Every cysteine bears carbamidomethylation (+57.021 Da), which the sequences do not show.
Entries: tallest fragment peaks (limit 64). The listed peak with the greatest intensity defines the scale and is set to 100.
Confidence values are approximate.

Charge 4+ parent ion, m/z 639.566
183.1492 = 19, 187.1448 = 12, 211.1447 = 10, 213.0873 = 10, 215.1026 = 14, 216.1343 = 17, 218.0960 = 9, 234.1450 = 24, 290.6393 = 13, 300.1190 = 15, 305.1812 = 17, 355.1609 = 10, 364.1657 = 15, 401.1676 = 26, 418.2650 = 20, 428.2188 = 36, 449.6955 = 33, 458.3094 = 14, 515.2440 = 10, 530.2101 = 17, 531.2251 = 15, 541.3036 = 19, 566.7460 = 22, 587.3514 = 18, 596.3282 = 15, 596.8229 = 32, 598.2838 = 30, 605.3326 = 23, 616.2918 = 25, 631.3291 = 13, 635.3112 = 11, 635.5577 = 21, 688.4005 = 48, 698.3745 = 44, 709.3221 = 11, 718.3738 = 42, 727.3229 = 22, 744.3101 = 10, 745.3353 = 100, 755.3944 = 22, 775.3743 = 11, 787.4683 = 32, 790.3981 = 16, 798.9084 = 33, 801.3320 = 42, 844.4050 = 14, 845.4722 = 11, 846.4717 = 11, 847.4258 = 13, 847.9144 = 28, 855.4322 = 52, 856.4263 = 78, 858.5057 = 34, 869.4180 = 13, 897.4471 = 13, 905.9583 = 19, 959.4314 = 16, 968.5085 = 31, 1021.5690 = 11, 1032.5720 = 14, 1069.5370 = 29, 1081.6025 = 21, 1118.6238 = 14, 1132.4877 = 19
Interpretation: KSPDSTEVDSNWQLIHGQDLASK (very high, 99%)
Molecular formula: C109H171N31O40
Share of listed intensity explained: 66%
Cleavages seen: 17 of 22
Protein's organism: Psylliodes chrysocephalus
Measured neutral mass: 2554.235 Da
Order not fixed by the main ion series: K1-S2, P3-D4, G17-D19, S22-K23
Matched peaks: {"234.1450": "y2 +SK", "305.1812": "y3 +A", "418.2650": "y4 +L", "718.3738": "y7 +GQD", "855.4322": "y8 +H", "968.5085": "y9 +I", "1081.6025": "y10 +L", "541.3036": "y10++", "605.3326": "y11++ +Q", "698.3745": "y12++ +W", "755.3944": "y13++ +N", "798.9084": "y14++ +S", "856.4263": "y15++ +D", "905.9583": "y16++ +V", "216.1343": "b2 +KS", "428.2188": "b4 +PD", "515.2440": "b5 +S", "616.2918": "b6 +T", "745.3353": "b7 +E", "844.4050": "b8 +V", "959.4314": "b9 +D", "596.3282": "y11-H2O++", "596.8229": "y11-NH3++", "790.3981": "y14-NH3++", "847.4258": "y15-H2O++", "847.9144": "y15-NH3++", "897.4471": "y16-NH3++", "598.2838": "b6-H2O", "727.3229": "b7-H2O", "364.1657": "b7-H2O++", "635.3112": "parent-NH3++++", "213.0873": "PD internal", "215.1026": "VD internal", "300.1190": "SPD internal", "401.1676": "PDST internal", "530.2101": "PDSTE internal", "635.5577": "parent-NH3++++ iso1"}
Probable co-eluting peptide: RPASNCDPYAVTEAIVR (3+), giving y4 458.3094, y5 587.3514, y6 688.4005, y7 787.4683, b7 801.3320, y8 858.5057, y9 1021.5690, y10 1118.6238, b10 1132.4877

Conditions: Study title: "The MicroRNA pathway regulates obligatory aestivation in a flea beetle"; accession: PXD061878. The biological source of the sample is Psylliodes chrysocephalus. Sample details: material: whole body, adult females (pool of 4). Digested with trypsin. Which instrument and fragmentation? Q Exactive and HCD.